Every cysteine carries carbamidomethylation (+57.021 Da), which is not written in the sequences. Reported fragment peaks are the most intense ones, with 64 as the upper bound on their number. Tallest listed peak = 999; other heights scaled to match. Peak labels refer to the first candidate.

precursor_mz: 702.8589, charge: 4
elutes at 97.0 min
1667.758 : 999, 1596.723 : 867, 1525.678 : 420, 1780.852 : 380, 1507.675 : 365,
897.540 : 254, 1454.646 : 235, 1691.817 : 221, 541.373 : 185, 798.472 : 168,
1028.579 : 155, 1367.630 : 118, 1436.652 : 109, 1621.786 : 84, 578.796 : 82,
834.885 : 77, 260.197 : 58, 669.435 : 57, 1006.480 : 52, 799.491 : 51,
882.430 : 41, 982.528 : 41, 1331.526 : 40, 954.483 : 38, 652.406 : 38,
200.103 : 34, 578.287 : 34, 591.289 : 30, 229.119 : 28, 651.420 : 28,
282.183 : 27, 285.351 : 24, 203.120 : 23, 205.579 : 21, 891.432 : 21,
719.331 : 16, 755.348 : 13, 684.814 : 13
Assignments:
y2	260.197
y5	541.373
y6	669.435
y7	798.472
y8	897.540
y9	1028.579
b2	229.119
b11++	591.289
b13	1367.630
b14	1454.646
b15	1525.678
b16	1596.723
b17	1667.758
b18	1780.852
y6-NH3	652.406
b14-H2O	1436.652
b15-H2O	1507.675
b18-NH3++	882.430
int(PAI)	282.183
Proposed peptide: LDEGHRSGITDADSAAALMVEQPAIIK
ID confidence: near certain
Modified residues: none
Chemical formula: C119H198N34O42S
Calculated monoisotopic mass: 2807.4124 Da
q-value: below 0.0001
Measured neutral mass: 2807.406 Da

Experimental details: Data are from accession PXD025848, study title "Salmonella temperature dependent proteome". Species: Salmonella enterica subsp. enterica serovar Typhimurium str. 14028S. Conditions of this sample: strain: 14028s (NCTC 12023); genotype: wild type; material: whole cell lysate; treatment: growth temperature 20 °C; medium: LB medium. enzyme=trypsin. Instrument = Q Exactive.